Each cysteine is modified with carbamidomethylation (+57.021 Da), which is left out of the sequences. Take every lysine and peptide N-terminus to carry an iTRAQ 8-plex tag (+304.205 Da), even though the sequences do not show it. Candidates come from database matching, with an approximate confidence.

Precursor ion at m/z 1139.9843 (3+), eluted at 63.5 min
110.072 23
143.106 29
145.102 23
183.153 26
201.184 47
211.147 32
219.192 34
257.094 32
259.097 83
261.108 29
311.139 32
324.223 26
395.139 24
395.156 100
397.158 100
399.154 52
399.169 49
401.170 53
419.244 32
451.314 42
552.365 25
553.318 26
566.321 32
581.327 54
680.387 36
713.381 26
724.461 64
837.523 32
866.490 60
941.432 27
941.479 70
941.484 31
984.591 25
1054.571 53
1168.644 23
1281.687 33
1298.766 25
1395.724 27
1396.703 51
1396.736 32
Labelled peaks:
| m/z | ion |
|---|---|
| 941.48 | b5 |
| 724.46 | y4 |
| 1054.57 | b6 |
| 1396.70 | b9 |
| 451.31 | y1 |
| 1281.69 | b8 |
| 566.32 | b2 |
| 837.52 | y5 |
| 713.38 | b3 |
| 552.37 | y2 |
| 984.59 | y6 |
| 1298.77 | y9 |
Matches: {"NFFNNLLNDLPILTGESNLFIATTK": "firm, 99%"}
Elemental formula: C143[13C]14H249N37[15N]2O45 | Calculated monoisotopic mass: 3416.8805 Da | Precursor error: +14.8 ppm | Intensity explained: 29% | Bonds covered: 12 of 24 | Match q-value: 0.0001 | Observed mass: 3416.931 Da | Order taken from the database: N1-F2, L7-N8, L10-E16, S17-L19, A22-T23

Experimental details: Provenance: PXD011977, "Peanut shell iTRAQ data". Derived from Arachis hypogaea. Recorded for this sample: run type: fraction series; material: shell; extract: high-pH reversed-phase peptide fraction; itraq channels: mixed treatment conditions. Peptides were generated by digestion with trypsin. These spectra were measured on TripleTOF 5600.